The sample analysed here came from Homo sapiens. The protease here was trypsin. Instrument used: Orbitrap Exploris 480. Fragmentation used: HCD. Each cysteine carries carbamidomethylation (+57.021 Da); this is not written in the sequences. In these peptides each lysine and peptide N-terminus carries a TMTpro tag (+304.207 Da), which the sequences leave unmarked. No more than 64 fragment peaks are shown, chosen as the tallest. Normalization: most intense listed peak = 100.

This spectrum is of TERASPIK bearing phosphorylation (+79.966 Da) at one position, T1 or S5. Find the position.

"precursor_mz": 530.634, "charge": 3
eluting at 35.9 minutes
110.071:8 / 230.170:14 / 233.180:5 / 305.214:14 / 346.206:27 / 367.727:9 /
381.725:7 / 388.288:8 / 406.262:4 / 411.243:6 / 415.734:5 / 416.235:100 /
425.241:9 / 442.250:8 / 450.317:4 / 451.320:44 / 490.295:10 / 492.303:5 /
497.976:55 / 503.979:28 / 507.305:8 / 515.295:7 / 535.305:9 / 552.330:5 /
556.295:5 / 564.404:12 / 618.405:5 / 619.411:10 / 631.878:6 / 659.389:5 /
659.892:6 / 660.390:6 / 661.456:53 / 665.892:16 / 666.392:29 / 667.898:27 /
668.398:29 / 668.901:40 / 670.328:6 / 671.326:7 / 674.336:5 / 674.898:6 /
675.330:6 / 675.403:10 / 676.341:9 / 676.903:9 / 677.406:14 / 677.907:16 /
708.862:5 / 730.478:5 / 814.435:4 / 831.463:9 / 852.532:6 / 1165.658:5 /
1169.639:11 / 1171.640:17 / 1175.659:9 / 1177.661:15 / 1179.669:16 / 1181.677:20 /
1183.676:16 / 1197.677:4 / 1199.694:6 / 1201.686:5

b3++ at 346.206, b4++ at 381.725 and b2 at 535.305 can be matched with the modification on S5, but not with it on T1. The modification is located at S5, i.e. TERAS[Phospho]PIK.

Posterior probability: 0.99
Interpreted peaks: 305.214 = intact tag, 346.206 = b3++, 381.725 = b4++, 406.262 = b1, 416.235 = b5-H3PO4++, 451.320 = y1, 497.976 = parent-H3PO4+++, 507.305 = a2, 535.305 = b2, 564.404 = y2, 661.456 = y3, 730.478 = y4-H3PO4, 831.463 = b5-H3PO4